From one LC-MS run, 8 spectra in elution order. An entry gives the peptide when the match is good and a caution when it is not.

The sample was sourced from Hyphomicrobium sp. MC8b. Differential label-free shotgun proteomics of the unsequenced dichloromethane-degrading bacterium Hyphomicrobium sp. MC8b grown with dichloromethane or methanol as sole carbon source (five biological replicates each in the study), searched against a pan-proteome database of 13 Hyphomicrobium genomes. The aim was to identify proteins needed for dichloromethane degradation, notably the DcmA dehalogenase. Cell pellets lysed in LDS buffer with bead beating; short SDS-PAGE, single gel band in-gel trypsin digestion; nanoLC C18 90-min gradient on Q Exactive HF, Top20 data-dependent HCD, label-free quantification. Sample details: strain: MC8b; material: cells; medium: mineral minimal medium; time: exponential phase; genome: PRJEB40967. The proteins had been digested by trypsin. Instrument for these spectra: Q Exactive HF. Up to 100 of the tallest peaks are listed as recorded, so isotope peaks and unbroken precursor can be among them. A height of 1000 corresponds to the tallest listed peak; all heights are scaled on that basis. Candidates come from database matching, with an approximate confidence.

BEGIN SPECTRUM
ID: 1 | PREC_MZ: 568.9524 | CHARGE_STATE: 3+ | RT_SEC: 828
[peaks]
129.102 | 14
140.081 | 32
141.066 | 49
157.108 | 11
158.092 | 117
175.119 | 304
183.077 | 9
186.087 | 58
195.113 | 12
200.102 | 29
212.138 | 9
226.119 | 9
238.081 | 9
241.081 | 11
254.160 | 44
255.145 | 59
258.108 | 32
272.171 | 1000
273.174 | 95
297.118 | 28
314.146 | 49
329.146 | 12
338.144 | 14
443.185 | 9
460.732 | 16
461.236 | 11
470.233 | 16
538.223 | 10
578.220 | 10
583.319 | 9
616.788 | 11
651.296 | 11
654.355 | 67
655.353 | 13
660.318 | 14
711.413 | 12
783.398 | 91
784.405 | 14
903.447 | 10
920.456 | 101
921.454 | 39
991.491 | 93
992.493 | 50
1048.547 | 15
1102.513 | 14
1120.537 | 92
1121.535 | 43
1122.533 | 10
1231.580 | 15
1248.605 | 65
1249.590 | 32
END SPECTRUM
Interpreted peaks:
175.12 → y1 +R
272.17 → y2 +P
186.09 → b2 +NA
314.15 → b3 +Q
443.19 → b4 +E
157.11 → y1-H2O
254.16 → y2-H2O
255.15 → y2-NH3
470.23 → y4-H2O
297.12 → b3-NH3
158.09 → a2
200.10 → int(AQ)
258.11 → int(QE)
329.15 → int(AQE)
338.14 → int(EAH)
273.17 → y2 13C
Candidate peptides:
1. NAQEAHEAIRPTDPR, probability 0.90
Mods: none
Bond coverage: 5 of 14

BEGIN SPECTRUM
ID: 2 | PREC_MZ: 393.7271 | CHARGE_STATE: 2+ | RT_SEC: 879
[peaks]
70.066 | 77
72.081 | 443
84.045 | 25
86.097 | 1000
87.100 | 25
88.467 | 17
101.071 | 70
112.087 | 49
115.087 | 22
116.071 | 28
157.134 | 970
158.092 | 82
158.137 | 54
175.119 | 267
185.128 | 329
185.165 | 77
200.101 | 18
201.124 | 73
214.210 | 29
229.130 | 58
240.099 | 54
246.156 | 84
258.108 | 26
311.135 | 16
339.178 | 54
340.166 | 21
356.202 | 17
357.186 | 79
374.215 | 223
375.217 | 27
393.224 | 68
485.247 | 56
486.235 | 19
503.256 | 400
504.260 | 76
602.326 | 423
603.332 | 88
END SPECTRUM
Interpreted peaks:
175.12 → y1 +R
246.16 → y2 +A
374.22 → y3 +Q
503.26 → y4 +E
602.33 → y5 +V
185.13 → b2 +AL
158.09 → y1-NH3
229.13 → y2-NH3
356.20 → y3-H2O
357.19 → y3-NH3
485.25 → y4-H2O
486.24 → y4-NH3
157.13 → a2
200.10 → int(QA)
240.10 → int(EQ-H2O)
258.11 → int(EQ)
72.08 → immonium V
84.05 → immonium E-H2O
86.10 → immonium L/I
101.07 → immonium Q
112.09 → immonium R-NH3
87.10 → immonium L/I 13C
158.14 → a2 13C
375.22 → y3 13C
504.26 → y4 13C
603.33 → y5 13C
Candidate peptides:
1. ALVEQAR, probability 0.90
Mods: none
Bond coverage: 5 of 6

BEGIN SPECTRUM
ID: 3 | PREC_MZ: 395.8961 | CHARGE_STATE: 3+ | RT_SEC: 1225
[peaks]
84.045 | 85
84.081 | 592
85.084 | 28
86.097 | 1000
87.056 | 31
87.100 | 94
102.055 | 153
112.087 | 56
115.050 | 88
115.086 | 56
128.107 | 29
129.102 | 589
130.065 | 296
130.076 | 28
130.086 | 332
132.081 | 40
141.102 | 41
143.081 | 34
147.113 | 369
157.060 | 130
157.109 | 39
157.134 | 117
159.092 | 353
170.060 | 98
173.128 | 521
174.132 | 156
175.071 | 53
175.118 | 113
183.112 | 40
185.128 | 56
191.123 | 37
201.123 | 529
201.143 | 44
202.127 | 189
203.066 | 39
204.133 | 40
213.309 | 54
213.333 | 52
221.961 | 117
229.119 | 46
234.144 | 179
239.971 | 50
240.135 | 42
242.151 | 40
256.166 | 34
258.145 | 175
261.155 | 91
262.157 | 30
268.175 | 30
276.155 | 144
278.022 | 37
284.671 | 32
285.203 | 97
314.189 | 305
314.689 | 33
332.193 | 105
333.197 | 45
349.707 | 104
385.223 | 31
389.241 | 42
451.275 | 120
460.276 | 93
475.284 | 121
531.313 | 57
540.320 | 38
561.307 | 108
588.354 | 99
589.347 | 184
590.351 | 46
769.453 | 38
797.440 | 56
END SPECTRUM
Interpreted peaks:
147.11 → y1 +K
276.16 → y2 +E
389.24 → y3 +L
460.28 → y4 +A
531.31 → y5 +A
285.20 → b2 +RK
797.44 → b7
129.10 → y1-H2O
130.09 → y1-NH3
258.15 → y2-H2O
268.18 → b2-NH3
451.28 → b4-H2O
256.17 → int(AAL)
84.05 → immonium E-H2O
84.08 → immonium K-NH3
86.10 → immonium L/I
102.06 → immonium E
112.09 → immonium R-NH3
159.09 → immonium W
85.08 → immonium K-NH3 13C
87.10 → immonium L/I 13C
Candidate peptides:
1. RKPSWAALEK, probability 0.98
Mods: none
Bond coverage: 6 of 9

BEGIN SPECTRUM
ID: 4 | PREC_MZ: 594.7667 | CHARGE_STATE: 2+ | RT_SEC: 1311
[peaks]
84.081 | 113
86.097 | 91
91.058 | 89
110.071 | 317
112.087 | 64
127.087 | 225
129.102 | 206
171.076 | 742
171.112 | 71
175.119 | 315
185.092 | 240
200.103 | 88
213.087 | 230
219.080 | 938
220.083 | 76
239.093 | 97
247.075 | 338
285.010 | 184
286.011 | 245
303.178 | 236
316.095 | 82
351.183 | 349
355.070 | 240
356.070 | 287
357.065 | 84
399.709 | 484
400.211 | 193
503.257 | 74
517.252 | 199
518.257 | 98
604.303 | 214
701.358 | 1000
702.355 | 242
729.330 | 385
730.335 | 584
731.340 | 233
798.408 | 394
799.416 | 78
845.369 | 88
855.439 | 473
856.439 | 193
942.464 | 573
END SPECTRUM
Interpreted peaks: no ion series assigned
Candidate peptides: no reliable match

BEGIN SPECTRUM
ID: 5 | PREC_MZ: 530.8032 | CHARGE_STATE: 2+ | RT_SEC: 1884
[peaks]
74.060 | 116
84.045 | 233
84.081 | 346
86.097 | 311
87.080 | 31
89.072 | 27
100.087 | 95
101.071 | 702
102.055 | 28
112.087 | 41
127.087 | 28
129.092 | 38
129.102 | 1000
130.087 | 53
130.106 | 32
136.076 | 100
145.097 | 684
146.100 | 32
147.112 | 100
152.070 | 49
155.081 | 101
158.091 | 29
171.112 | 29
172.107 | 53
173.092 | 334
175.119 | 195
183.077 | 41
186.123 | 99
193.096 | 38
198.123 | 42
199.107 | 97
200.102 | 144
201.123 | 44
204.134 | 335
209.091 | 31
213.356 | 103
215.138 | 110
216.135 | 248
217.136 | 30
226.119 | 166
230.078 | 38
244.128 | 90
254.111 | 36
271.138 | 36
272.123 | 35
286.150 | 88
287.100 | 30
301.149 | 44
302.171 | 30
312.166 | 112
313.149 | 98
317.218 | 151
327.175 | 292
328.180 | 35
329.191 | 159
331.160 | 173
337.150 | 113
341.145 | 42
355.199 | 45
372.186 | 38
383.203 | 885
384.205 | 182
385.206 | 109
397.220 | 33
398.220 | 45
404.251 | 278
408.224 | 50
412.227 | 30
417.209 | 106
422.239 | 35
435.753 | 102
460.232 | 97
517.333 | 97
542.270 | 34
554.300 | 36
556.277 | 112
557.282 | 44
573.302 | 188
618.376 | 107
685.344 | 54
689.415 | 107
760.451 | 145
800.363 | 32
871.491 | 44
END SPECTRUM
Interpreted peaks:
147.11 → y1 +K
517.33 → y5
618.38 → y6 +T
689.42 → y7 +A
760.45 → y8 +A
173.09 → b2 +TA
301.15 → b3 +Q
372.19 → b4 +A
129.10 → y1-H2O
130.09 → y1-NH3
201.12 → y2-NH3
871.49 → y9-NH3
435.75 → y9-H2O(2+)
155.08 → b2-H2O
74.06 → a1
145.10 → a2
226.12 → int(AAT-H2O)
244.13 → int(AAT)
271.14 → int(AQA)
84.05 → immonium Q-NH3
84.08 → immonium K-NH3
86.10 → immonium L/I
101.07 → immonium Q
130.11 → y1-H2O 13C
146.10 → a2 13C
Candidate peptides:
1. TAQAATVSLAK, probability 0.95
Mods: none
Bond coverage: 6 of 10

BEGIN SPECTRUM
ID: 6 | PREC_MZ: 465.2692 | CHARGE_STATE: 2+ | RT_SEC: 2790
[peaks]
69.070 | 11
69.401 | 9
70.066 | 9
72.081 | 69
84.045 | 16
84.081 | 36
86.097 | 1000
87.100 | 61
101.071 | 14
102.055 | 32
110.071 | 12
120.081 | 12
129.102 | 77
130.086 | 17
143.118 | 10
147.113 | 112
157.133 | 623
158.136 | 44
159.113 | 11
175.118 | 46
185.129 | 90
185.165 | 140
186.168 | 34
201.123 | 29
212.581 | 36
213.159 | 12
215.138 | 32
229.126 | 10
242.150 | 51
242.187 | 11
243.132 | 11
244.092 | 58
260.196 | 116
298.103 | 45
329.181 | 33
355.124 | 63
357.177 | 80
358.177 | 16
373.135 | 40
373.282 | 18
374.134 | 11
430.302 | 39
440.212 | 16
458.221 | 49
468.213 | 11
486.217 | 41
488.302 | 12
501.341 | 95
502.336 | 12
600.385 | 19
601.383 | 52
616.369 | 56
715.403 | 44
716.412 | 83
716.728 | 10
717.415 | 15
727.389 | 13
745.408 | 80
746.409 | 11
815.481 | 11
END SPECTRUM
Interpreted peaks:
147.11 → y1 +K
260.20 → y2 +L
373.28 → y3 +I
430.30 → y4 +G
616.37 → y6 +AD
745.41 → y7 +E
185.13 → b2 +LA
129.10 → y1-H2O
130.09 → y1-NH3
242.19 → y2-H2O
157.13 → a2
244.09 → int(ADG)
357.18 → int(ADGI)
373.14 → int(EADG)
84.05 → immonium E-H2O
84.08 → immonium K-NH3
86.10 → immonium L/I
102.06 → immonium E
87.10 → immonium L/I 13C
158.14 → a2 13C
746.41 → y7 13C
Candidate peptides:
1. LAEADGILK, probability 0.90
Mods: none
Bond coverage: 6 of 8

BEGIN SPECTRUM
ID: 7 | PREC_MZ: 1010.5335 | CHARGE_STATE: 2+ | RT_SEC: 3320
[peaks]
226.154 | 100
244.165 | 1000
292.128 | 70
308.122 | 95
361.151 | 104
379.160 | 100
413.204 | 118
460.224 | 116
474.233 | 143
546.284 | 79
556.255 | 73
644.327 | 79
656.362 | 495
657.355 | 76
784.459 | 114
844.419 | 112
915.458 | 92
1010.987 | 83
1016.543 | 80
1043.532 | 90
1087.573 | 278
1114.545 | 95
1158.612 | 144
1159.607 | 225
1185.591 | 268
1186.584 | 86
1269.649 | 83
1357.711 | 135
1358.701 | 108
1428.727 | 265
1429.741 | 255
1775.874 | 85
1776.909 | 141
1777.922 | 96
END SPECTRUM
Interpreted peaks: no ion series assigned
Candidate peptides: no reliable match

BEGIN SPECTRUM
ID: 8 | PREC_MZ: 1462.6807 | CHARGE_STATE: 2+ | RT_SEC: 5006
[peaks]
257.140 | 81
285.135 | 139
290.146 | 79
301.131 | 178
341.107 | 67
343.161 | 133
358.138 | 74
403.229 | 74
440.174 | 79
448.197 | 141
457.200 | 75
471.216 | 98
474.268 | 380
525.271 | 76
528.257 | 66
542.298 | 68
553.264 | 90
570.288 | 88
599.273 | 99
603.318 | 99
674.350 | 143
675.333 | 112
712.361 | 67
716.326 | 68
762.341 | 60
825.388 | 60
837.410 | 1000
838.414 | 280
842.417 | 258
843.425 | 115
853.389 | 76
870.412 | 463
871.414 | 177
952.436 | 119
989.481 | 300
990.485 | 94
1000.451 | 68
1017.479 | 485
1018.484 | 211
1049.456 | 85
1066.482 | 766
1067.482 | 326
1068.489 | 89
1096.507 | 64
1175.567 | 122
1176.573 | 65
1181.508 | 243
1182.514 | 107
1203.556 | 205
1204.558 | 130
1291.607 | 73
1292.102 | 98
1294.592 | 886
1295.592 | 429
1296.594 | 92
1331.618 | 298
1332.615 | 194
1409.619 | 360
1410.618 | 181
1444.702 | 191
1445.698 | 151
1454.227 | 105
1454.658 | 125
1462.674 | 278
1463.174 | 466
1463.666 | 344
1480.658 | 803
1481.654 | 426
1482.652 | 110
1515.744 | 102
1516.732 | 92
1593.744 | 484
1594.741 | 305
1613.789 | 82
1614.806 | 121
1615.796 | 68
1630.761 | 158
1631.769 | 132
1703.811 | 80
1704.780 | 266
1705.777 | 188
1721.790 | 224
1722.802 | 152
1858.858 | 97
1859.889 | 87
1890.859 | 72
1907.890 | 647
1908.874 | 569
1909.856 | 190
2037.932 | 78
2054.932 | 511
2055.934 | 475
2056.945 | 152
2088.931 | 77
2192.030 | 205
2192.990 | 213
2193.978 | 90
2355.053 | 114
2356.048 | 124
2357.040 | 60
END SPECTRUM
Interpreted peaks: no ion series assigned
Candidate peptides: none found